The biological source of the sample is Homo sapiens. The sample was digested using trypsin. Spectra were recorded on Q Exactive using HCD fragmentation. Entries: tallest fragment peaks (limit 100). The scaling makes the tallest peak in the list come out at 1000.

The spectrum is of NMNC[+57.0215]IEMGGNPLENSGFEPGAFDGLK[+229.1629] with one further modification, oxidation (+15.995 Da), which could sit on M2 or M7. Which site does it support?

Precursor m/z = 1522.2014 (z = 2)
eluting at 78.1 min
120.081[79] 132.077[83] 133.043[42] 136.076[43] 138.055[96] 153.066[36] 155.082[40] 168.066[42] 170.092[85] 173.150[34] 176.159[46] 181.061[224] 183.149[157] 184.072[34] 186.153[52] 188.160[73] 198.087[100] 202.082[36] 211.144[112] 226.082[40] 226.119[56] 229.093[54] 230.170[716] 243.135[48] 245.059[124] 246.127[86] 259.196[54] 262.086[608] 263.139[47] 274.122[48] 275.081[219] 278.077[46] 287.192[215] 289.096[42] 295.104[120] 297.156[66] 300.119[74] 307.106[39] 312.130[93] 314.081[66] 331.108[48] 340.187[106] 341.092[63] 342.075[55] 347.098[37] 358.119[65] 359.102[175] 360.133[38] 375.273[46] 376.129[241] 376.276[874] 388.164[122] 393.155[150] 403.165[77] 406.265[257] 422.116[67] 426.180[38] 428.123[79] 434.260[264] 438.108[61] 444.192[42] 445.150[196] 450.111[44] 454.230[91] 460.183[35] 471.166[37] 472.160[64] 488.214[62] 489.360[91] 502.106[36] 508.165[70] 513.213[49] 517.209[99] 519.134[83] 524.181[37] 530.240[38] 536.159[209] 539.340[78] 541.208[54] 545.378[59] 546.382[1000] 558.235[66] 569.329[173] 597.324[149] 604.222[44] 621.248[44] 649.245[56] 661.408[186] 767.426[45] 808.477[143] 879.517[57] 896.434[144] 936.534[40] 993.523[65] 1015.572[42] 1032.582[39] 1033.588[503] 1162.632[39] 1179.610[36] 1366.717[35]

b2 at 262.086, b3 at 376.129 and b4 at 536.159: consistent with M2, not with M7. The modification resides on M2; written in full, NM[+15.9949]NC[+57.0215]IEMGGNPLENSGFEPGAFDGLK[+229.1629].

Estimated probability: 90%
Ions assigned:
* 120.081 = Imm-F
* 133.043 = Imm-C(cam)
* 155.082 = internal PG
* 183.149 = internal PL-CO
* 184.072 = internal NS-H2O
* 198.087 = b2-CH4SO
* 202.082 = internal NS
* 211.144 = internal PL
* 226.119 = internal PGA
* 229.093 = internal GGN
* 230.170 = cleaved tag
* 243.135 = internal IE
* 245.059 = b2-NH3
* 246.127 = internal C[+57.0215]I-CO
* 262.086 = b2
* 274.122 = internal C[+57.0215]I
* 275.081 = internal NC[+57.0215]
* 312.130 = b3-CH4SO
* 340.187 = internal PLE
* 358.119 = b3-H2O
* 359.102 = b3-NH3
* 360.133 = internal MGGN
* 376.129 = b3
* 376.276 = y1
* 388.164 = internal NC[+57.0215]I
* 403.165 = internal C[+57.0215]IE
* 422.116 = internal M[+15.9949]NC[+57.0215]
* 454.230 = internal NPLE
* 472.160 = b4-CH4SO
* 488.214 = internal PGAFD
* 489.360 = y2
* 508.165 = a4
* 517.209 = internal NC[+57.0215]IE
* 519.134 = b4-NH3
* 536.159 = b4
* 546.382 = y3
* 621.248 = a5
* 649.245 = b5
* 661.408 = y4
* 808.477 = y5
* 879.517 = y6
* 936.534 = y7
* 1015.572 = y8-H2O
* 1033.588 = y8
* 1162.632 = y9
* 1366.717 = y11